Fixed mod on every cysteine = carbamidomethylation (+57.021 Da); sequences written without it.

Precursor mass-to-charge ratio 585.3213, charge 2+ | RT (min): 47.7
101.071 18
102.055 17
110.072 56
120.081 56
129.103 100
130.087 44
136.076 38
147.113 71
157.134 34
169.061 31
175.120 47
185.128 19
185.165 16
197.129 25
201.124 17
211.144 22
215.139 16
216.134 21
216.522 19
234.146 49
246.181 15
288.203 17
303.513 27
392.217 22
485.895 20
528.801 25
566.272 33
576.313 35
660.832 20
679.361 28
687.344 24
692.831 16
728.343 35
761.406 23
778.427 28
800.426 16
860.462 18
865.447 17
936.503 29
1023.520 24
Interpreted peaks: y1 at 147.113; y2 at 234.146; y4 at 392.217; b4 at 566.272; b5 at 679.361; b6 at 778.427; b7 at 865.447; b8 at 936.503; b9 at 1023.520; y1-H2O at 129.103; y1-NH3 at 130.087; y2-H2O at 216.134; b6-NH3 at 761.406; precursor-H2O++ at 576.313; imm. F at 120.081
Sequence: RFFDLVSASK
Assignment confidence: 99%
Alternative assignments: none
Molecular formula: C54H84N14O15 | Precursor mass error: +3.4 ppm | Cleavages seen: 6 of 9 | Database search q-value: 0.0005 | Order taken from the database: R1-D4

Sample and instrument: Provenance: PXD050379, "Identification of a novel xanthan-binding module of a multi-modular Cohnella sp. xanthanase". The sample was prepared from Cohnella sp. The sample: strain: 56 VKM B-36720; genome: JAZDQE000000000; material: culture supernatant (secretome); extract: in-gel tryptic digest. Proteins were proteolysed with trypsin. How were the spectra acquired? On Q Exactive HF, using HCD.